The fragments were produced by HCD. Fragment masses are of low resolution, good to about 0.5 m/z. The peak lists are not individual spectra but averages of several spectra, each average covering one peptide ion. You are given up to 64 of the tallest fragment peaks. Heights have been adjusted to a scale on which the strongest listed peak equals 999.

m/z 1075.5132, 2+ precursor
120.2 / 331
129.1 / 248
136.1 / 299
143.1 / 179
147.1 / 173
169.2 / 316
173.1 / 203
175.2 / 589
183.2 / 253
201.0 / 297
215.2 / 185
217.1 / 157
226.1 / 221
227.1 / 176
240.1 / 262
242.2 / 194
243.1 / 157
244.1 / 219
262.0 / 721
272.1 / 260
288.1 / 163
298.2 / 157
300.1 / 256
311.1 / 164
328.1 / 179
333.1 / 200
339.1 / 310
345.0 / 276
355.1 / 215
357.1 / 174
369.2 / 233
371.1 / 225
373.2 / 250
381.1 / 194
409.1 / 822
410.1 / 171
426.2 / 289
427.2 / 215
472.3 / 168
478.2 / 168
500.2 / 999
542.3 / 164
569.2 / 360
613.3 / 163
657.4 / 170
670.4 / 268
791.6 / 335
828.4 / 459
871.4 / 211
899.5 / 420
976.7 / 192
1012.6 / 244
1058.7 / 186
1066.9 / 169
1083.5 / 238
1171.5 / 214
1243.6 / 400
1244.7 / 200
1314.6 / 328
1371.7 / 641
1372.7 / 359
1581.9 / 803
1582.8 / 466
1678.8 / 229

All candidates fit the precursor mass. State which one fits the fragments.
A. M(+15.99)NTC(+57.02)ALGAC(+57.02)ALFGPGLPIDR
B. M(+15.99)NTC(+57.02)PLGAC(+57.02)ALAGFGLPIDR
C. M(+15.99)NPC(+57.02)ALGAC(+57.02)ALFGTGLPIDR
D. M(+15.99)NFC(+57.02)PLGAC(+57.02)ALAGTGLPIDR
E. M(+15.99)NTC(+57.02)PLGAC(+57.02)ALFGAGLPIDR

D: M(+15.99)NFC(+57.02)PLGAC(+57.02)ALAGTGLPIDR. Matched b and y ions by option: 7 for A, 6 for B, 6 for C, 19 for D and 6 for E.

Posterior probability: 0.99
Fragment annotation:
175.2,y1 +R
500.2,y4 +PID
613.3,y5 +L
670.4,y6 +G
828.4,y8 +GT
899.5,y9 +A
1012.6,y10 +L
1083.5,y11 +A
542.3,y11++
1243.6,y12 +C(+57.02)
1314.6,y13 +A
1371.7,y14 +G
1581.9,y16 +PL
791.6,y16++
871.4,y17++ +C(+57.02)
262.0,b2 +M(+15.99)N
409.1,b3 +F
569.2,b4 +C(+57.02)
272.1,y2-H2O
244.1,b2-H2O
381.1,a3
120.2,F immonium
410.1,b3 M+1
1244.7,y12 M+1
1372.7,y14 M+1
1582.8,y16 M+1